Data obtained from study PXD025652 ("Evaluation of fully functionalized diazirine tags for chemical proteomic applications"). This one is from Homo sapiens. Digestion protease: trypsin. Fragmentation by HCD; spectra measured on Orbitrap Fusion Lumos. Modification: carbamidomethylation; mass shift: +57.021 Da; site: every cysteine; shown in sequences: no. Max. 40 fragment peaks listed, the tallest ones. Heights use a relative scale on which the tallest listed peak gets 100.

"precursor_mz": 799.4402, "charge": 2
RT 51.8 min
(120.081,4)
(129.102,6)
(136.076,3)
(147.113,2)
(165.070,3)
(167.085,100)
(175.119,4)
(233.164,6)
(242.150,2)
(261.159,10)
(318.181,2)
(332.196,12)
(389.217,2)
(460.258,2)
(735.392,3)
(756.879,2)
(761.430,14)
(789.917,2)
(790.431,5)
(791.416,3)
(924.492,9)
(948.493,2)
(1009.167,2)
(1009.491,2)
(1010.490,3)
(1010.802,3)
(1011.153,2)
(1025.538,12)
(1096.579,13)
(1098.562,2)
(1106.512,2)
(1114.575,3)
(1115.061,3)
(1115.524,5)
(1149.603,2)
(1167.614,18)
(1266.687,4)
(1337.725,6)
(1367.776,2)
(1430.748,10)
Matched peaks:
  175.119 y1
  761.430 y6
  924.492 y7
  1025.538 y8
  1096.579 y9
  1167.614 y10
  1266.687 y11
  1337.725 y12
  261.159 b2
  332.196 b3
  1149.603 y10-H2O
  233.164 a2
  790.431 parent-H2O++
  242.150 internal AVA
  318.181 internal FAV
  389.217 internal FAVA
  120.081 Imm-F
  136.076 Imm-Y
Candidates:
#1 IFAVAATYPYQVVR | very strong, 99%
Error: -0.4 ppm; Intensity explained: 44%; Measured neutral mass: 1596.866 Da; Residues whose order the peaks leave open: I1-F2, P9-V13